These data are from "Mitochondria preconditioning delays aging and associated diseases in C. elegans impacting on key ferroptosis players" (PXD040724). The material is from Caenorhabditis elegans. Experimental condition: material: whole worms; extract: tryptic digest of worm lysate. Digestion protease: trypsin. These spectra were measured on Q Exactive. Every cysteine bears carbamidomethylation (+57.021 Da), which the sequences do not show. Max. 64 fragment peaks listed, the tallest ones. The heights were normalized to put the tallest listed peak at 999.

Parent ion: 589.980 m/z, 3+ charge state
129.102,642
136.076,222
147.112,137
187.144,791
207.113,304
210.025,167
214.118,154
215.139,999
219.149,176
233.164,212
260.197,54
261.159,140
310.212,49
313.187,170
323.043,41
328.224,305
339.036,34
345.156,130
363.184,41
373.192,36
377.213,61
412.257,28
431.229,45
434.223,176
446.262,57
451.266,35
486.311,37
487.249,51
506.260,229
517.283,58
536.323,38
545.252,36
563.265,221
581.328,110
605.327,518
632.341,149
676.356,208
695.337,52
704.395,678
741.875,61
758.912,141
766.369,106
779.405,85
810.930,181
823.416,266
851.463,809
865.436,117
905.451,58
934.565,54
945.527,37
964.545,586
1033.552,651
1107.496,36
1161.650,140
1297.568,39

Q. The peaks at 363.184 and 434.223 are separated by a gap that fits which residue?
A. They sit 71.039 apart, and that matches alanine (A) (residue mass 71.037).

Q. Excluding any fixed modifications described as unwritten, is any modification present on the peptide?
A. No, there is none to report.

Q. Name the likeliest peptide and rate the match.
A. FSQMLKPIFLEASEK
How sure: confident
Runners-up: -

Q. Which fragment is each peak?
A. [(147.11, "y1"), (363.18, "y3"), (434.22, "y4"), (563.27, "y5"), (676.36, "y6"), (823.42, "y7"), (1033.55, "y9"), (517.28, "y9^2"), (1161.65, "y10"), (581.33, "y10^2"), (810.93, "y14^2"), (945.53, "b8"), (129.10, "y1-H2O"), (545.25, "y5-H2O"), (758.91, "y13-NH3^2"), (345.16, "b3-H2O"), (207.11, "a2"), (373.19, "internal QML")]
Another precursor seems to contribute: TLLFVVETTR [z=2] - b2 215.14, b3 328.22, y3 377.21, y5 605.33, y6 704.40, y7 851.46, y8 964.55